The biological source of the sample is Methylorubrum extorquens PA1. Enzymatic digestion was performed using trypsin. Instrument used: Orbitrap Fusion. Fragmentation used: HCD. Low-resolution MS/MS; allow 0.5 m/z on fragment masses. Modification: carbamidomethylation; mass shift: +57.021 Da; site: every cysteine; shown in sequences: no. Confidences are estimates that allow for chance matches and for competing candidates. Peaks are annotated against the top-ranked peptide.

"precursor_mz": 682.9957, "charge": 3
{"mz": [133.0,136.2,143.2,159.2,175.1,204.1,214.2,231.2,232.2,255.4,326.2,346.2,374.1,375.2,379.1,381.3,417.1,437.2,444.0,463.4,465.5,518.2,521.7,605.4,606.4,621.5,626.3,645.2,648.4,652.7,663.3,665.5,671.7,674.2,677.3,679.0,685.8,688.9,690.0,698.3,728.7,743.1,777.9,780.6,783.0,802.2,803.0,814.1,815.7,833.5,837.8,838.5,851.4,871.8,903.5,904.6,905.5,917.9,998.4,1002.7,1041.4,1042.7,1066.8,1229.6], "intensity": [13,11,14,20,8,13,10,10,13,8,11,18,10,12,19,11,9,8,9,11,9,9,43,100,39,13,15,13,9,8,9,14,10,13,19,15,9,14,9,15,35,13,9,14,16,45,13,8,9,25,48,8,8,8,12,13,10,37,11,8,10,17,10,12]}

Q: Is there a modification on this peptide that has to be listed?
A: No, nothing to report.

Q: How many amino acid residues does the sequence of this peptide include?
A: Its length is 19 residues.

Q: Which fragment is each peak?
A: 175.1 [y1+], 605.4 [y5+], 833.5 [y7+], 904.6 [y8+], 1041.4 [y9+], 521.7 [y9++], 621.5 [y11++], 679.0 [y12++], 728.7 [y13++], 802.2 [y14++], 837.8 [y15++], 917.9 [y16++], 645.2 [y17+++], 214.2 [b3+], 374.1 [b4+], 346.2 [a4+ or b7++], 677.3 [prec-H2O+++], 136.2 [immonium Y], 606.4 [y5+ M+1], 905.5 [y8+ M+1]

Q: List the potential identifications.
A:
  GGVCAFVDAEHALDPVYAR, probability 99%

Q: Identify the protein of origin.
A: Protein RecA (recA, A0A1S1P431), residues 103 to 121.